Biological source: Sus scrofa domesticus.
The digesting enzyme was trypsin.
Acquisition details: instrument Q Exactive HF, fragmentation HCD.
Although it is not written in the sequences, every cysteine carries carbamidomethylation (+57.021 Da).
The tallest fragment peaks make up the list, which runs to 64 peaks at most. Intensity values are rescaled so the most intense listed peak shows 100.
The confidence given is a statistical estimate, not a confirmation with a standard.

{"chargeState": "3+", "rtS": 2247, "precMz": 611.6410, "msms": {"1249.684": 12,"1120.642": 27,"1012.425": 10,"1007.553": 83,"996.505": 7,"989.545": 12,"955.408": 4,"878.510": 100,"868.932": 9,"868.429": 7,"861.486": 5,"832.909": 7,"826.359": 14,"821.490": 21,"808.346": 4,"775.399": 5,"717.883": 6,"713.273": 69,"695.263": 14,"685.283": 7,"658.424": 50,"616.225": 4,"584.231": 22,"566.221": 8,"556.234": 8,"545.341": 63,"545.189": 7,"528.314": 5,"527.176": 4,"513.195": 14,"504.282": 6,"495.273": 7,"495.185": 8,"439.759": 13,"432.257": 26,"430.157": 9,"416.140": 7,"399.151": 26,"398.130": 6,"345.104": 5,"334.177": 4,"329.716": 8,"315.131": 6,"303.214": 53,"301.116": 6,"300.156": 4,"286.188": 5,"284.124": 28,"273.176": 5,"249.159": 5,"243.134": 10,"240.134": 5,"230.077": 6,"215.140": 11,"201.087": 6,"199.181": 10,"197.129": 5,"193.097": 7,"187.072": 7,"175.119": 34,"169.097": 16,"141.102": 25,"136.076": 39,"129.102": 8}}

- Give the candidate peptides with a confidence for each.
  {"PADDGGAEIEGYILEKR": "99%"}

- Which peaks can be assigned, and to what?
  y1 175.12, y2 303.21, y3 432.26, y4 545.34, y4^2 273.18, y5 658.42, y5^2 329.72, y6 821.49, y7 878.51, y7^2 439.76, y8 1007.55, y8^2 504.28, y9 1120.64, y10 1249.68, y13^2 717.88, y14^2 775.40, y15^2 832.91, y16^2 868.43, b2 169.10, b3 284.12, b4 399.15, b6 513.20, b7 584.23, b8 713.27, b9 826.36, b10 955.41, b11 1012.43, y2-17 286.19, y4-17 528.31, y7-17 861.49, y8-18 989.55, y8-18^2 495.27, b6-18 495.19, b7-18 566.22, b8-18 695.26, b9-18 808.35, a2 141.10, a7 556.23, a8 685.28, AD internal 187.07, AE internal 201.09, EI-28 internal 215.14, DGG internal 230.08, EI internal 243.13, IEG internal 300.16, DGGA internal 301.12, GGAE internal 315.13, GYI internal 334.18, DDGG internal 345.10, Imm-Y 136.08, y16^2 iso1 868.93

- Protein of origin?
  Titin (A0A480SN35), residues 19700 to 19716 (shared; other genes: 19).

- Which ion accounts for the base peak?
  Ion y7 is the peak at m/z 878.510: the last 7 residues (GYILEKR), charge 1+.

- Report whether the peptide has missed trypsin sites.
  1, located after K16.

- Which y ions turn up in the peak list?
  y1, y2, y3, y4, y5, y6, y7, y8, y9, y10, y13, y14, y15 and y16.